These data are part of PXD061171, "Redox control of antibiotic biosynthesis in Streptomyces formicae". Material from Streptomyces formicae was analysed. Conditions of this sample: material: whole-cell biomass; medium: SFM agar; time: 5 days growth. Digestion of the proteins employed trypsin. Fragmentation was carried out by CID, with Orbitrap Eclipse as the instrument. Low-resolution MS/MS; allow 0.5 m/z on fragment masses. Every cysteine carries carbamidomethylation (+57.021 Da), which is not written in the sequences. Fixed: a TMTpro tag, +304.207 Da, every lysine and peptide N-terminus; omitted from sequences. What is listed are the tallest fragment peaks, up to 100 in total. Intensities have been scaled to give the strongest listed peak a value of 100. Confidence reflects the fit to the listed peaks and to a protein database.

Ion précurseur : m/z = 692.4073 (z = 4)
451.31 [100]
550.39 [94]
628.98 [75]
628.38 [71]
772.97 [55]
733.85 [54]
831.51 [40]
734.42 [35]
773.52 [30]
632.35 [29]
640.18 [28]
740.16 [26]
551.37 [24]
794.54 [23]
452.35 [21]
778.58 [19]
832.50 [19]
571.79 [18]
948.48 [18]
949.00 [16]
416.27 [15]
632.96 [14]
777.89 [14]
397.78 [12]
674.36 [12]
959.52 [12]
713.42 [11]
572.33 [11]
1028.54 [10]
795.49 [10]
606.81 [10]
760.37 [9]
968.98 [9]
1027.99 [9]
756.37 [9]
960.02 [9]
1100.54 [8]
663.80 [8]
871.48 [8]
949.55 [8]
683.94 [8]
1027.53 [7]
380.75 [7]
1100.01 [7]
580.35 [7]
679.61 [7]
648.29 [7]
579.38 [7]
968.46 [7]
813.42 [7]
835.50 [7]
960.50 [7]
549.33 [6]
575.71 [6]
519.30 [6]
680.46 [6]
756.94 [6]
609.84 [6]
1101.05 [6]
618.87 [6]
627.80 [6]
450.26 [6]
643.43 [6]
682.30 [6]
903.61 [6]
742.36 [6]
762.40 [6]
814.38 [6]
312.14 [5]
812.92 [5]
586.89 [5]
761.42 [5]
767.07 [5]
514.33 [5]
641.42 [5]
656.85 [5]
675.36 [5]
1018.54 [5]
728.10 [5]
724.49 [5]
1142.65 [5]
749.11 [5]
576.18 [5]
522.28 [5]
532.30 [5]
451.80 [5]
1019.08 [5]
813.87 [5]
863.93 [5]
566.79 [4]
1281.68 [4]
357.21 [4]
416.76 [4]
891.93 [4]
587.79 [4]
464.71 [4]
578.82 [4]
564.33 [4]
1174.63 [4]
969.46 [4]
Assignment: TILQAPVDLLWNGGIGTYVK (99%)
PTMs: only the fixed ones | Calculated monoisotopic mass: 2765.5977 Da | Intensity explained: 39% | Bond coverage: 11 of 19 | Source protein: NAD-specific glutamate dehydrogenase, large form (KY5_3163c, A0A291Q8Z4) | Taxon: Streptomyces formicae | Observed mass: 2765.600 Da | Residues the ladder does not order: T1-I2, P6-D8, L10-W11, N12-I15, G16-T17
What each peak is: b5²⁺ (416.27), y1 (451.31), b2 (519.30), y2 (550.39), y2 M+1 (551.37), y9²⁺ (606.81), b9²⁺ (628.38), b3 (632.35), y3 (713.42), y11²⁺ (756.37), b4 (760.37), b4 M+1 (761.42), b11²⁺ (777.89), y12²⁺ (812.92), b5 (831.51), b5 M+1 (832.50), y5 (871.48), b15²⁺ (948.48), y15-H2O²⁺ (959.52), y15²⁺ (968.98), b17²⁺ (1027.99), b8 (1142.65)